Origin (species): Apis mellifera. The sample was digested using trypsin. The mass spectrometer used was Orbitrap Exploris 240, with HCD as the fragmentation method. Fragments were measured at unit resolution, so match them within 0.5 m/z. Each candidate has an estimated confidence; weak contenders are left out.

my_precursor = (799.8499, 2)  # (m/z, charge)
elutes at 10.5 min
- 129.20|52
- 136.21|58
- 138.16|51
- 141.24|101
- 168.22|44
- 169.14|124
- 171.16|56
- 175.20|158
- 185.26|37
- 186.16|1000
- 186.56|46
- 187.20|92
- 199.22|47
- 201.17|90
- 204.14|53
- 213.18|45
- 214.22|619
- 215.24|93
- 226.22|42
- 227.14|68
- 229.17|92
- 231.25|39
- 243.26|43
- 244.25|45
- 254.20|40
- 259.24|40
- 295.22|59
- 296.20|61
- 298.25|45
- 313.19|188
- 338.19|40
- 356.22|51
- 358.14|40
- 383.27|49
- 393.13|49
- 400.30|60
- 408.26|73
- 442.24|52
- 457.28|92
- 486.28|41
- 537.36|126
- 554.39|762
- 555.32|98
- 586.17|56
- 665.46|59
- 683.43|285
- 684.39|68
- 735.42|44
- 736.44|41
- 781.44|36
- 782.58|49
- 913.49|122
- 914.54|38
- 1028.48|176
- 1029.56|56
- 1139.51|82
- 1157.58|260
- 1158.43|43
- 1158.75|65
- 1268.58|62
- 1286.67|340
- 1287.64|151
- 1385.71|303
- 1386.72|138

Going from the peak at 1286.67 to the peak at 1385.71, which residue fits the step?
Gap: 99.04 | Match: valine (V) | Residue mass: 99.07

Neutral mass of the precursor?
By the relation M = (m/z − 1.00728) × 2, M is 1597.685 Da.

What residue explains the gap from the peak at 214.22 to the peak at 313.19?
gap=98.97; residue=valine (V); residue mass=99.07

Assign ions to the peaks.
y1 +R = 175.20, y3 +PQ = 400.30, y4 +G = 457.28, y5 +P = 554.39, y6 +E = 683.43, y8 +DD = 913.49, y9 +D = 1028.48, y10 +E = 1157.58, y11 +E = 1286.67, y12 +V = 1385.71, b2 +NV = 214.22, b3 +V = 313.19, b4 +E = 442.24, y3-17 = 383.27, y5-17 = 537.36, y6-18 = 665.46, y7-17 = 781.44, y10-18 = 1139.51, b3-18 = 295.22, b3-17 = 296.20, a2 = 186.16, y5 13C = 555.32, y6 13C = 684.39, y8 13C = 914.54, y9 13C = 1029.56, y10 13C = 1158.43, y11 13C = 1287.64, y12 13C = 1386.72

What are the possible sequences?
1. NVVEEDDDEPGPQR (0.99)

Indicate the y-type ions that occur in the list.
y1, y3, y4, y5, y6, y8, y9, y10, y11 and y12.

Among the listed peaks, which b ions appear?
b2, b3 and b4.

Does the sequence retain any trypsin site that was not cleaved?
Zero missed sites.